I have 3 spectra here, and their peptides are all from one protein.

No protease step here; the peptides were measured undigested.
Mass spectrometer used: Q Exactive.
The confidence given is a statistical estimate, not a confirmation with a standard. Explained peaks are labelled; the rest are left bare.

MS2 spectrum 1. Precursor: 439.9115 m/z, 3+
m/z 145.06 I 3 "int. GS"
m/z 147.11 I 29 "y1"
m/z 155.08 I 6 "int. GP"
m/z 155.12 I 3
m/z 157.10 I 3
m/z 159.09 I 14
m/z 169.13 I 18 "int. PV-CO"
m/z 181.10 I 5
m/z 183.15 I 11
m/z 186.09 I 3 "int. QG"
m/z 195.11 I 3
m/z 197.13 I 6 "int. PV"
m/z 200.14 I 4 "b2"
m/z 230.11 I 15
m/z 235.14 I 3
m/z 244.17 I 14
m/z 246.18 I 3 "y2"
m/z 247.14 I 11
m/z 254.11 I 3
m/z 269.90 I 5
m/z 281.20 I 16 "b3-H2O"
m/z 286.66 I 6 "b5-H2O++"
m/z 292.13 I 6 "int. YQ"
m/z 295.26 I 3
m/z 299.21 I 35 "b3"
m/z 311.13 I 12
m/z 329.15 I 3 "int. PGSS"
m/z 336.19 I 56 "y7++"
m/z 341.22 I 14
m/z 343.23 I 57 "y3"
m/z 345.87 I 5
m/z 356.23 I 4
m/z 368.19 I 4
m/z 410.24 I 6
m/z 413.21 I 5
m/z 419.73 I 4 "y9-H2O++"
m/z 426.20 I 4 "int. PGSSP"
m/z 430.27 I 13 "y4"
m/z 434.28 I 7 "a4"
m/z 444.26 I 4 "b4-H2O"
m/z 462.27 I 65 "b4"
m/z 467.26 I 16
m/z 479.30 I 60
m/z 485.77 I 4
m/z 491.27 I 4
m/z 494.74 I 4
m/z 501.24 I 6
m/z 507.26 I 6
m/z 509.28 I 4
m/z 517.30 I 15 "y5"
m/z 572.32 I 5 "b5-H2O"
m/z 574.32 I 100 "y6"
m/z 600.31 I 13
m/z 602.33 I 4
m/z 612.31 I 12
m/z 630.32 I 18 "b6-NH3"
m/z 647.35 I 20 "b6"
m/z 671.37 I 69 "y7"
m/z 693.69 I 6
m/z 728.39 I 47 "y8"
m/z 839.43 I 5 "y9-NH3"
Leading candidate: KAVYQGPGSSPVK
Confidence in the match: secure

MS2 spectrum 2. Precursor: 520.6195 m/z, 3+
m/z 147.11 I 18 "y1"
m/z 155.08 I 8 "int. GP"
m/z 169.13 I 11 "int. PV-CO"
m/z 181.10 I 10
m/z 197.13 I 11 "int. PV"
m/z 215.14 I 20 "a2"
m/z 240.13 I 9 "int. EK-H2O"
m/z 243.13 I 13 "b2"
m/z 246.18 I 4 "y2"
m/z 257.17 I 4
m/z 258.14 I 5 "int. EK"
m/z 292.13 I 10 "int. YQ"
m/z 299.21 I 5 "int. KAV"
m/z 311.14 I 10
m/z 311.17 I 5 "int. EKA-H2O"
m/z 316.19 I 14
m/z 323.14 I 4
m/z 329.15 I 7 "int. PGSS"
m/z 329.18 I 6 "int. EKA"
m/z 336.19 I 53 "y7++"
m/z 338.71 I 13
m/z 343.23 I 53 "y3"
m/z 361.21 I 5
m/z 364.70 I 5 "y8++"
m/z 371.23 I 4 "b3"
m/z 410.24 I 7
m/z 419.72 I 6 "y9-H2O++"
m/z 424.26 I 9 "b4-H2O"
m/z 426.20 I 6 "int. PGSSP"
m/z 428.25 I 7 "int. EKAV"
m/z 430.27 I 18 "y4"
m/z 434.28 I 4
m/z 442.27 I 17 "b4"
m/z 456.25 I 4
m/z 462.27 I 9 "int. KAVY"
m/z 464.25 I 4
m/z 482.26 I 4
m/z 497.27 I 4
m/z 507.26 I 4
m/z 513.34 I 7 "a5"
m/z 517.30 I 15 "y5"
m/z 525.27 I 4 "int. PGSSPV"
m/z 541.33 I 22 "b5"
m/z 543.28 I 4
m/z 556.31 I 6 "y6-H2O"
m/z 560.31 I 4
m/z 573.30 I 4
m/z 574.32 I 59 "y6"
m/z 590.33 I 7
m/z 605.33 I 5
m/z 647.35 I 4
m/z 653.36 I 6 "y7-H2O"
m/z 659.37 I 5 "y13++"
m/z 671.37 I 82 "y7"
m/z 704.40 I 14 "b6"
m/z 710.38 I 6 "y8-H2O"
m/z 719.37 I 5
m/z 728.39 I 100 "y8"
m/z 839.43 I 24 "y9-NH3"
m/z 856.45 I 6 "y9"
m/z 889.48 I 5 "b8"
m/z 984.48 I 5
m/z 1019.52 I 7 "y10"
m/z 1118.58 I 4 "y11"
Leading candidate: LEKAVYQGPGSSPVK
Confidence in the match: secure

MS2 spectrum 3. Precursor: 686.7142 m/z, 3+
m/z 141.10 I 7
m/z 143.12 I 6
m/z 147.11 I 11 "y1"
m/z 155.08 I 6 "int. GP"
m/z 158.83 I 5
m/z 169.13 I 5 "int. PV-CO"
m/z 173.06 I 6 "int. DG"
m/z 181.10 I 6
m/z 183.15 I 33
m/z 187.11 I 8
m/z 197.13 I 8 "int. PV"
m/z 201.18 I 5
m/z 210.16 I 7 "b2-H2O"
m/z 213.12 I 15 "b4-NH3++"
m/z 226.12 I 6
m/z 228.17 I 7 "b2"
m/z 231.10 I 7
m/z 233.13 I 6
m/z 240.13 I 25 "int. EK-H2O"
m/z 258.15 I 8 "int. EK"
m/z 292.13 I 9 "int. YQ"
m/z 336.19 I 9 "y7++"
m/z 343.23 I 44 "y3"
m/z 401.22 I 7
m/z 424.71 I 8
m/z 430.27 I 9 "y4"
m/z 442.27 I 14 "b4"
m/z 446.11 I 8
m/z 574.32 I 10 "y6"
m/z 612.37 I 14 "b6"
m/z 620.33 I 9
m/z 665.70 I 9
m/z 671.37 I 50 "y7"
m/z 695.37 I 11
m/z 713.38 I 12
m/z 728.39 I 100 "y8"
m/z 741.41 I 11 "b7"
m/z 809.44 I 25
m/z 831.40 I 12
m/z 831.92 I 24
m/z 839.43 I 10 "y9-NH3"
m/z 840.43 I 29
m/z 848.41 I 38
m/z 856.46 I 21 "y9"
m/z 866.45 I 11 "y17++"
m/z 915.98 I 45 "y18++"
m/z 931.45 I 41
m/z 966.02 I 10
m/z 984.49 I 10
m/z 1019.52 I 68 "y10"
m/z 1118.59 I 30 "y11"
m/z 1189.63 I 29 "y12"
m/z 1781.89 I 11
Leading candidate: KVVDGLEKAVYQGPGSSPVK
Confidence in the match: secure

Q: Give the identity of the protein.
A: Catechol O-methyltransferase (Comt, O88587, Mus musculus).

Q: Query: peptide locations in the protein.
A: KVVDGLEKAVYQGPGSSPVK (245-264), LEKAVYQGPGSSPVK (250-264), KAVYQGPGSSPVK (252-264).

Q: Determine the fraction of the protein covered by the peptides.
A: Residue count: 20 covered of 265 total (8%).